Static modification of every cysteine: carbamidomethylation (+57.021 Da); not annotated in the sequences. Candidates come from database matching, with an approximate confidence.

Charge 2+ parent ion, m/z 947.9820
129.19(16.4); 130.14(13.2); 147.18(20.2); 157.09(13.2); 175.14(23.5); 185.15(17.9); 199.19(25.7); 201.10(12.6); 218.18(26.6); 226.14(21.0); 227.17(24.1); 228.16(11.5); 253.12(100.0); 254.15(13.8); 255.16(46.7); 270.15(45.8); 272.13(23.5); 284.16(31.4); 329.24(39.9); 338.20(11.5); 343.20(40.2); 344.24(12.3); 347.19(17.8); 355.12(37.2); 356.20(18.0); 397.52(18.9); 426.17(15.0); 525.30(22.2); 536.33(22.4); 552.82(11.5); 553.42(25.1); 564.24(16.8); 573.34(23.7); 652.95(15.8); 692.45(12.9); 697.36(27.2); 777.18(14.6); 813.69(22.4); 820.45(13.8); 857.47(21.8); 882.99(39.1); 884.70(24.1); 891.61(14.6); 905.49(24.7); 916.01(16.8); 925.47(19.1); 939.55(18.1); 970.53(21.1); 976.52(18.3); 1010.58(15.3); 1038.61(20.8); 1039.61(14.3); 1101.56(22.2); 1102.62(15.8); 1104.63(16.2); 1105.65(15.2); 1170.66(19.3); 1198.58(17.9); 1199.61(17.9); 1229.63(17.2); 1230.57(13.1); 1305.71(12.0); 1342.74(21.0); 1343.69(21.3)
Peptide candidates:
- IRPGELQMLCPQEAPR (99%)
Chemical formula: C80H135N25O24S2
Monoisotopic mass: 1893.9553 Da
Bonds covered: 11 of 15
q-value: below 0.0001
Source protein: Epidermal growth factor receptor kinase substrate 8-like protein 3 (EPS8L3, Q8TE67)
Residues: 562-577
Protein's organism: Homo sapiens
Precursor neutral mass: 1893.949 Da
Stretches of unproven order: P3-E5, P11-E13
Labelled peaks:
129.19(16.4) "n/a"; 130.14(13.2) "n/a"; 147.18(20.2) "n/a"; 157.09(13.2) "y1-H2O"; 175.14(23.5) "y1"; 185.15(17.9) "n/a"; 199.19(25.7) "n/a"; 201.10(12.6) "n/a"; 218.18(26.6) "n/a"; 226.14(21.0) "n/a"; 227.17(24.1) "n/a"; 228.16(11.5) "n/a"; 253.12(100.0) "b2-NH3"; 254.15(13.8) "n/a"; 255.16(46.7) "y2-NH3"; 270.15(45.8) "b2"; 272.13(23.5) "y2"; 284.16(31.4) "n/a"; 329.24(39.9) "n/a"; 338.20(11.5) "n/a"; 343.20(40.2) "y3"; 344.24(12.3) "n/a"; 347.19(17.8) "n/a"; 355.12(37.2) "n/a"; 356.20(18.0) "n/a"; 397.52(18.9) "n/a"; 426.17(15.0) "n/a"; 525.30(22.2) "a5"; 536.33(22.4) "b5-NH3"; 552.82(11.5) "n/a"; 553.42(25.1) "b5"; 564.24(16.8) "n/a"; 573.34(23.7) "n/a"; 652.95(15.8) "n/a"; 692.45(12.9) "n/a"; 697.36(27.2) "y6"; 777.18(14.6) "n/a"; 813.69(22.4) "y14++"; 820.45(13.8) "n/a"; 857.47(21.8) "y7"; 882.99(39.1) "n/a"; 884.70(24.1) "n/a"; 891.61(14.6) "y15++"; 905.49(24.7) "n/a"; 916.01(16.8) "n/a"; 925.47(19.1) "b8"; 939.55(18.1) "n/a"; 970.53(21.1) "y8"; 976.52(18.3) "n/a"; 1010.58(15.3) "a9"; 1038.61(20.8) "b9"; 1039.61(14.3) "b9 M+1"; 1101.56(22.2) "y9"; 1102.62(15.8) "y9 M+1"; 1104.63(16.2) "n/a"; 1105.65(15.2) "n/a"; 1170.66(19.3) "a10"; 1198.58(17.9) "b10"; 1199.61(17.9) "n/a"; 1229.63(17.2) "y10"; 1230.57(13.1) "y10 M+1"; 1305.71(12.0) "n/a"; 1342.74(21.0) "y11"; 1343.69(21.3) "y11 M+1"

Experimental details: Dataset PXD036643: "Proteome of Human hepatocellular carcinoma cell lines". Sample source (organism): Homo sapiens. Conditions of this sample: run type: fraction series; strain: HCCLM3; material: cultured cells; health: hepatocellular carcinoma; medium: DMEM with 10% fetal bovine serum; extract: whole-cell lysate tryptic peptides, high-pH reversed-phase fractionated; fraction: 5. The peptides result from digestion with trypsin. How were the spectra acquired? On Q Exactive HF, using HCD. Expect fragment mass errors of up to 0.5 m/z.